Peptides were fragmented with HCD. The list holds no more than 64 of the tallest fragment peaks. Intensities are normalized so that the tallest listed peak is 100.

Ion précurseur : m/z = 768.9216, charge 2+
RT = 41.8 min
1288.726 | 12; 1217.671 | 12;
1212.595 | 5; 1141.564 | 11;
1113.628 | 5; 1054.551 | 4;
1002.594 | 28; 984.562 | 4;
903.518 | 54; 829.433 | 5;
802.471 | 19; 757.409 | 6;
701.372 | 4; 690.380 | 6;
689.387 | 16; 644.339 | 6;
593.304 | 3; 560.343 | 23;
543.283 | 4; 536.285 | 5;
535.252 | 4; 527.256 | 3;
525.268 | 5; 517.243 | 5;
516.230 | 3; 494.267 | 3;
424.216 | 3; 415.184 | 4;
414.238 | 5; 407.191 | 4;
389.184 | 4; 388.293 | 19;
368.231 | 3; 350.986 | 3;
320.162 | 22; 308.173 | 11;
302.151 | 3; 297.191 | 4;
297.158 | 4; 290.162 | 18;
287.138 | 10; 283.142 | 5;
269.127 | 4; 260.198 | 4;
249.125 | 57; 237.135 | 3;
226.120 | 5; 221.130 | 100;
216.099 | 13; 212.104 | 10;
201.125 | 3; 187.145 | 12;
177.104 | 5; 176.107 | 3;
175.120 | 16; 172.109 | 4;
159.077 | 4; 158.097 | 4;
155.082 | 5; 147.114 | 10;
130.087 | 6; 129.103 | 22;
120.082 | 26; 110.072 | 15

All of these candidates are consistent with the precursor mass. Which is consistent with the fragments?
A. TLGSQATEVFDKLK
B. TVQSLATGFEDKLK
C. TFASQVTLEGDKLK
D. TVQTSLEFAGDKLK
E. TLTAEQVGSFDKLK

C (TFASQVTLEGDKLK). Ion matches (b and y): 3 for A, 5 for B, 14 for C, 5 for D and 3 for E.

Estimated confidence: 0.99
Identified fragments: a2 at 221.130 | b2 at 249.125 | y8 at 903.518 | y9 at 1002.594 | imm F at 120.082 | y5 at 560.343 | b3 at 320.162 | y1-H2O at 129.103 | y7 at 802.471 | y3 at 388.293 | y6 at 689.387 | internal SQ at 216.099 | y11 at 1217.671 | y12 at 1288.726 | internal ASQ at 287.138 | y1 at 147.114 | y1-NH3 at 130.087 | b5-H2O at 517.243 | internal GDKL at 414.238 | y10-NH3 at 1113.628 | b4-H2O at 389.184 | internal AS at 159.077 | internal LEGD at 415.184 | internal ASQ-H2O at 269.127 | y2 at 260.198 | b4 at 407.191 | b5 at 535.252 | b3-H2O at 302.151 | internal VT at 201.125